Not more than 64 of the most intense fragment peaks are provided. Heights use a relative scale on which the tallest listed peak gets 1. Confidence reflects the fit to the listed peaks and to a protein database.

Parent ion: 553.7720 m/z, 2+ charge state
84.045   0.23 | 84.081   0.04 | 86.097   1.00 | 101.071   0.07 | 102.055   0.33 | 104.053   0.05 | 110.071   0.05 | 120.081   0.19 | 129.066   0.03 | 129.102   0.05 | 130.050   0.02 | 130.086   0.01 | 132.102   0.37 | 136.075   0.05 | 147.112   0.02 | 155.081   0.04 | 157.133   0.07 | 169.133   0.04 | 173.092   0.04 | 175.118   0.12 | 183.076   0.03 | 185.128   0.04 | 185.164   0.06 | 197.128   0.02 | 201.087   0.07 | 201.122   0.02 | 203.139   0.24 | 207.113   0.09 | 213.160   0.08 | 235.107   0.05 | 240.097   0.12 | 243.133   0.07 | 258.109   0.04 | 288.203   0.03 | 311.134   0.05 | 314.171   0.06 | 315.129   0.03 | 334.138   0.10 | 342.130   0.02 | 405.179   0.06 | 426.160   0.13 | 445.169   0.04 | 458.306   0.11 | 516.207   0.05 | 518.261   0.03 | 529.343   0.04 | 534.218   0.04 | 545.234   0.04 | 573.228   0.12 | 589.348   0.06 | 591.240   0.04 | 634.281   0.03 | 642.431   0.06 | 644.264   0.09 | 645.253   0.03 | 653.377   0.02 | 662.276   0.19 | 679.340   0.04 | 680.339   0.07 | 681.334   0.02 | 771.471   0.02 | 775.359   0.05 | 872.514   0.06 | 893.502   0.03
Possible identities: {"EQADFAIEAL": "uncertain", "EQADFALEAL": "uncertain"}
Interpreted peaks (best match):
84.045   0.23 imm(E-H2O) | 84.081   0.04 ? | 86.097   1.00 imm(L/I) | 101.071   0.07 imm(Q) | 102.055   0.33 a(1) | 104.053   0.05 ? | 110.071   0.05 ? | 120.081   0.19 imm(F) | 129.066   0.03 ? | 129.102   0.05 ? | 130.050   0.02 ? | 130.086   0.01 ? | 132.102   0.37 y(1) | 136.075   0.05 ? | 147.112   0.02 ? | 155.081   0.04 ? | 157.133   0.07 ? | 169.133   0.04 ? | 173.092   0.04 int EA-CO | 175.118   0.12 ? | 183.076   0.03 int EA-H2O | 185.128   0.04 y(2)-H2O | 185.164   0.06 ? | 197.128   0.02 ? | 201.087   0.07 int EA | 201.122   0.02 ? | 203.139   0.24 y(2) | 207.113   0.09 ? | 213.160   0.08 ? | 235.107   0.05 ? | 240.097   0.12 b(2)-H2O | 243.133   0.07 int IE | 258.109   0.04 b(2) | 288.203   0.03 ? | 311.134   0.05 b(3)-H2O | 314.171   0.06 y(3)-H2O | 315.129   0.03 int QAD | 334.138   0.10 int ADF | 342.130   0.02 ? | 405.179   0.06 int ADFA | 426.160   0.13 b(4)-H2O | 445.169   0.04 ? | 458.306   0.11 ? | 516.207   0.05 ? | 518.261   0.03 ? | 529.343   0.04 ? | 534.218   0.04 ? | 545.234   0.04 ? | 573.228   0.12 b(5)-H2O | 589.348   0.06 ? | 591.240   0.04 b(5) | 634.281   0.03 a(6) | 642.431   0.06 ? | 644.264   0.09 b(6)-H2O | 645.253   0.03 b(6)-NH3 | 653.377   0.02 ? | 662.276   0.19 b(6) | 679.340   0.04 ? | 680.339   0.07 ? | 681.334   0.02 ? | 771.471   0.02 ? | 775.359   0.05 b(7) | 872.514   0.06 ? | 893.502   0.03 ?

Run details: Sample species: Mus musculus. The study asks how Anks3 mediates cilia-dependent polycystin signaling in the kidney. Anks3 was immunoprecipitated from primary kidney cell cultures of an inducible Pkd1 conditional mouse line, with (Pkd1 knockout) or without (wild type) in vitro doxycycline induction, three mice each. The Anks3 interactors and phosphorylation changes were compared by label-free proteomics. The sample: strain: Pkd1 flox/flox; Pax8rtTA; TetOCre; material: primary kidney cell culture; extract: anti-Anks3 immunoprecipitate, 75 kDa gel band. Proteins were subjected to digestion with trypsin. MS/MS acquired on Q Exactive Plus.